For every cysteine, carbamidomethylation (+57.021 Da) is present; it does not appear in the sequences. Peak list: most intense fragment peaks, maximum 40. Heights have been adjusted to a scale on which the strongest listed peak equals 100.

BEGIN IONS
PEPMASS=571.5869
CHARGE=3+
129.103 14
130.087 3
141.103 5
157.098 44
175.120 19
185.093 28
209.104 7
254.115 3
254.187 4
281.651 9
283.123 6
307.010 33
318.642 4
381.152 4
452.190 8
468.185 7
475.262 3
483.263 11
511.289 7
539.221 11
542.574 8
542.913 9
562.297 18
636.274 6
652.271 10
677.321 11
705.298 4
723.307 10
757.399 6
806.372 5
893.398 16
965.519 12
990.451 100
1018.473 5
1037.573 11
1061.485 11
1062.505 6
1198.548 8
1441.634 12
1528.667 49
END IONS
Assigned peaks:
  175.12 y1 +R
  475.26 y4 +GKD
  562.30 y5 +S
  281.65 y5^2+
  677.32 y6 +D
  806.37 y7 +E
  893.40 y8 +S
  990.45 y9 +P
  1061.49 y10 +A
  1198.55 y11 +H
  1441.63 y14 +GGE
  1528.67 y15 +S
  542.57 y16^3+ +P
  185.09 b2 +SP
  652.27 b7
  723.31 b8 +A
  254.12 b3-H2O
  705.30 b8-H2O
  157.10 a2
  209.10 internal HA
  381.15 internal GGEH
  542.91 y16^3+ isotope
Peptide: SPSGGEHAPSEDSGKDR (confident, 99%)
PTMs: none; Elemental formula: C67H105N23O30; Mass error: -0.5 ppm; Cleavages seen: 12 of 16; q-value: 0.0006; Protein's organism: Mus musculus; Observed mass: 1711.739 Da; Order not fixed by the main ion series: G4-E6, G14-D16

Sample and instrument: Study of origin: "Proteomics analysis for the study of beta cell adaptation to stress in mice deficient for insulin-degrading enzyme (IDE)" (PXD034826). Sample source (organism): Mus musculus. Experimental condition: strain: NOD; material: pancreatic islets. Protease used: trypsin. The experiment used timsTOF as its mass spectrometer. Fragments with a clear isotope pattern were recalculated as singly charged ions.